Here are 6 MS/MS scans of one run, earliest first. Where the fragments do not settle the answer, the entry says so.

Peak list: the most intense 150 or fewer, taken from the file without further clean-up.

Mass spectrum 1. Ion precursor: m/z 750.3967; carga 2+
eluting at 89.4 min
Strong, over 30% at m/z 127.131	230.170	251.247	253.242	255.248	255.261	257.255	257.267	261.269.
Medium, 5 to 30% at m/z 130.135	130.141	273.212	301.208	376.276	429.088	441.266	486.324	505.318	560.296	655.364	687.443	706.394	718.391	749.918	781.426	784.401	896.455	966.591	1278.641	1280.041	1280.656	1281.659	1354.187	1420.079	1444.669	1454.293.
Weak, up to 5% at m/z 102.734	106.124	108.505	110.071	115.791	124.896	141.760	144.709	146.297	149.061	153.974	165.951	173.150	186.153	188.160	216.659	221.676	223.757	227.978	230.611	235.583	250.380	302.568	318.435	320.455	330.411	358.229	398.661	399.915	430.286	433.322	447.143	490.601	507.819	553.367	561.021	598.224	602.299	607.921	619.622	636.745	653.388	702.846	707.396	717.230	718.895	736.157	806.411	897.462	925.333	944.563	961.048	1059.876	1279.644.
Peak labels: 127.131 -> reporter ion; 130.135 -> reporter ion; 130.141 -> reporter ion; 230.170 -> tag ion; 273.212 -> a1; 301.208 -> b1; 358.229 -> b2; 376.276 -> y1; 441.266 -> b3-CH4SO; 505.318 -> y2; 655.364 -> b5-CH4SO; 718.391 -> precursor-CH4SO++; 718.895 -> precursor-CH4SO++ isotope; 781.426 -> y4; 784.401 -> b6-CH4SO; 896.455 -> y5; 897.462 -> y5 isotope
Proposed sequence: [+229.1629]-AGM[+15.9949]VDEFEK[+229.1629]
Estimated probability: 90%
Close rivals: n/a

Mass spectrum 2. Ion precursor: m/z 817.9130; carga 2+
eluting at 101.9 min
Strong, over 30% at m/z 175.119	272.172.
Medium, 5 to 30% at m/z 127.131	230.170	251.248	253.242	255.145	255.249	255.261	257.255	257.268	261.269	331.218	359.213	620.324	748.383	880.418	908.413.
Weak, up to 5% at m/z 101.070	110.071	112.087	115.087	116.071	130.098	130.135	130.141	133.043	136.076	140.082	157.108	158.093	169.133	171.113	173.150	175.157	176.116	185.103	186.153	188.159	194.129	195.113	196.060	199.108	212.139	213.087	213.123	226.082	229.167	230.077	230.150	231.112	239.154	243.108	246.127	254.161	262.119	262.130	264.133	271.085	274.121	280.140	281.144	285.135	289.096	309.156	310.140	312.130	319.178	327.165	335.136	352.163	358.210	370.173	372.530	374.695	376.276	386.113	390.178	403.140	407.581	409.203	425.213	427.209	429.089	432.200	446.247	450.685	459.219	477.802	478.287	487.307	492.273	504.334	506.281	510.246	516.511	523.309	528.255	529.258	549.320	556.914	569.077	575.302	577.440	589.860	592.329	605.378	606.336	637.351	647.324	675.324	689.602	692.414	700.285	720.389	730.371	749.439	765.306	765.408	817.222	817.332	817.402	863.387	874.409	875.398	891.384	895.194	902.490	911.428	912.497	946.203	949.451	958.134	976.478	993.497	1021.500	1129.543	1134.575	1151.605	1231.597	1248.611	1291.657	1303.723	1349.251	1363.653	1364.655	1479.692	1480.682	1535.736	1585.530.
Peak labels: 101.070 -> imm(Q); 112.087 -> imm(R-NH3); 127.131 -> reporter ion; 130.135 -> reporter ion; 130.141 -> reporter ion; 133.043 -> imm(C(cam)); 157.108 -> y1-H2O; 158.093 -> y1-NH3; 175.119 -> y1; 213.087 -> int. DP; 230.077 -> int. ND; 230.170 -> tag ion; 243.108 -> int. NQ; 246.127 -> int. C[+57.0215]I-CO; 254.161 -> y2-H2O; 255.145 -> y2-NH3; 262.119 -> int. FN; 272.172 -> y2; 274.121 -> int. C[+57.0215]I; 289.096 -> int. QC[+57.0215]; 331.218 -> a1; 359.213 -> b1; 370.173 -> y3-NH3; 390.178 -> int. FNQ; 403.140 -> int. NQC[+57.0215]; 478.287 -> a2; 506.281 -> b2; 592.329 -> a3; 620.324 -> b3; 720.389 -> a4; 730.371 -> b4-H2O; 748.383 -> b4; 880.418 -> a5; 891.384 -> b5-NH3; 908.413 -> b5; 993.497 -> a6; 1021.500 -> b6; 1129.543 -> y9; 1134.575 -> b7; 1231.597 -> b8-NH3; 1363.653 -> b9; 1364.655 -> b9 isotope
Proposed sequence: [+229.1629]-EFNQC[+57.0215]ILNDPR
Estimated probability: 99%
Close rivals: n/a

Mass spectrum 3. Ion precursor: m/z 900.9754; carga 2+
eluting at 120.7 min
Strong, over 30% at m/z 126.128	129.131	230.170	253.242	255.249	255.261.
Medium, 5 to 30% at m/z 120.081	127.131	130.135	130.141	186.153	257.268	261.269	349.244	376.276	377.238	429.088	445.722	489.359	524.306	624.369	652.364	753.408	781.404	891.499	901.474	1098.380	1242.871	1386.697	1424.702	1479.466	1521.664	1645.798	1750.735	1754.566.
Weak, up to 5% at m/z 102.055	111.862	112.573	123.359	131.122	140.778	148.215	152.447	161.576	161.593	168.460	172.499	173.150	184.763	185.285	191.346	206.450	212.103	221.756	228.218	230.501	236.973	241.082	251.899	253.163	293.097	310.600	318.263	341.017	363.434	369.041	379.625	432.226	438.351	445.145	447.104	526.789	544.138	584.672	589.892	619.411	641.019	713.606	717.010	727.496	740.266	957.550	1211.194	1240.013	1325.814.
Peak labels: 102.055 -> imm(E); 120.081 -> imm(F); 126.128 -> reporter ion; 127.131 -> reporter ion; 129.131 -> reporter ion; 130.135 -> reporter ion; 130.141 -> reporter ion; 230.170 -> tag ion; 349.244 -> a1; 376.276 -> y1; 377.238 -> b1; 489.359 -> y2; 524.306 -> b2; 624.369 -> a3; 652.364 -> b3; 753.408 -> a4; 781.404 -> b4; 891.499 -> y6; 1424.702 -> y10
Proposed sequence: [+229.1629]-FFQEEGSEELK[+229.1629]
Estimated probability: 99%
Close rivals: n/a

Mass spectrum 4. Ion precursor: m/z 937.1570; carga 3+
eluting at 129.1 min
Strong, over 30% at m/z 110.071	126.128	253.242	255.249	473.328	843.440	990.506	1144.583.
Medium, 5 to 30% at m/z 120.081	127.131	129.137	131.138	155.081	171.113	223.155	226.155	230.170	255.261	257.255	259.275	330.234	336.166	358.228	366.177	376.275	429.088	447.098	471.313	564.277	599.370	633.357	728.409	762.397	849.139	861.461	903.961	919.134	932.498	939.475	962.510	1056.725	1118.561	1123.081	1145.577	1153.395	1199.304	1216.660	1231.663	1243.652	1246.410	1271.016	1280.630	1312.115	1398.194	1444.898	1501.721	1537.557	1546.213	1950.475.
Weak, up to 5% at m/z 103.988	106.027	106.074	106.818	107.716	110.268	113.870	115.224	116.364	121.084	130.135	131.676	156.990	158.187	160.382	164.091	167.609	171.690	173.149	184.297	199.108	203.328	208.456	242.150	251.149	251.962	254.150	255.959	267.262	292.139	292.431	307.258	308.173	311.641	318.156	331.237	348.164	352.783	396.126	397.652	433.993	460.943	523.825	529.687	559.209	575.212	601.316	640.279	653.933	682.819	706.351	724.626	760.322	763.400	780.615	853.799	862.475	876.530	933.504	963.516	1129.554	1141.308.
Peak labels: 110.071 -> imm(H); 120.081 -> imm(F); 121.084 -> imm(F) isotope; 126.128 -> reporter ion; 127.131 -> reporter ion; 129.137 -> reporter ion; 130.135 -> reporter ion; 131.138 -> reporter ion; 155.081 -> int. PG; 171.113 -> int. AV; 199.108 -> int. PT; 223.155 -> int. HL-CO; 230.170 -> tag ion; 242.150 -> int. IQ; 251.149 -> int. HL; 254.150 -> int. PGV; 318.156 -> int. PTH-H2O; 330.234 -> a1; 331.237 -> a1 isotope; 336.166 -> int. PTH; 358.228 -> b1; 366.177 -> int. HLD; 376.275 -> y1; 471.313 -> b2; 473.328 -> y2; 564.277 -> int. PTHLD; 599.370 -> b3; 633.357 -> y3; 728.409 -> b4; 762.397 -> y4; 763.400 -> y4 isotope; 843.440 -> b5; 861.461 -> y5; 903.961 -> b14++; 932.498 -> y6; 933.504 -> y6 isotope; 939.475 -> b15++; 962.510 -> a6; 963.516 -> a6 isotope; 990.506 -> b6; 1118.561 -> y8; 1144.583 -> b8; 1145.577 -> b8 isotope; 1231.663 -> y9; 1243.652 -> b9
Proposed sequence: [+229.1629]-QIQEDFPGVPTHLDAAVEC[+57.0215]PK[+229.1629]
Estimated probability: 99%
Close rivals: n/a

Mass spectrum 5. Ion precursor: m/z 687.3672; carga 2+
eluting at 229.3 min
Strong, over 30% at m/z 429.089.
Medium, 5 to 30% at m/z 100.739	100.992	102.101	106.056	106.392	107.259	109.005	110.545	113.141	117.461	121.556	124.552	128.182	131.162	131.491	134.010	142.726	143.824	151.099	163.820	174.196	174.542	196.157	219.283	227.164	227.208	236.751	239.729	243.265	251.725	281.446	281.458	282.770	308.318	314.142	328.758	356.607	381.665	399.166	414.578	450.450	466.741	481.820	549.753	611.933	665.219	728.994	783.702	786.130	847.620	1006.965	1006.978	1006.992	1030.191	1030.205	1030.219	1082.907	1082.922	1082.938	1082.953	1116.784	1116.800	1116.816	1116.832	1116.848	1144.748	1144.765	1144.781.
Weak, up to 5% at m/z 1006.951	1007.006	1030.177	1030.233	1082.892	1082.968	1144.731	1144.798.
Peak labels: nothing assigned
Proposed sequence: not identified

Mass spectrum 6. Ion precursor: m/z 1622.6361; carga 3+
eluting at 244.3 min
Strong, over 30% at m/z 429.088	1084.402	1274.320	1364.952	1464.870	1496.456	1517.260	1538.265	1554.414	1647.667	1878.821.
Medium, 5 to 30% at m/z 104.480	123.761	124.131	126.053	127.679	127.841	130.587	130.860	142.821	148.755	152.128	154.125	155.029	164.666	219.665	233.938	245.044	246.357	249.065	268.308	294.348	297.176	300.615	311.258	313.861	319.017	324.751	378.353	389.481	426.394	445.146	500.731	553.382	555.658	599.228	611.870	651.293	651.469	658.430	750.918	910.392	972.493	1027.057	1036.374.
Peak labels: nothing assigned
Proposed sequence: not identified

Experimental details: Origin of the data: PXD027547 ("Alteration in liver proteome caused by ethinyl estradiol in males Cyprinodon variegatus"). The sample derives from Cyprinodon variegatus. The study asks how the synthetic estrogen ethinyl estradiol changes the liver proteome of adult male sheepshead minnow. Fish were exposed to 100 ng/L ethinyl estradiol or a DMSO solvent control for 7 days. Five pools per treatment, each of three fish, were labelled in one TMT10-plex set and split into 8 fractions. The sample: run type: fraction series; material: liver; sex: male; TMT mix: 5 ethinyl estradiol 100 ng/L pools and 5 solvent control (DMSO) pools; time: 7 days exposure. Peptides were produced with trypsin as the protease. MS/MS acquired on LTQ Orbitrap Elite.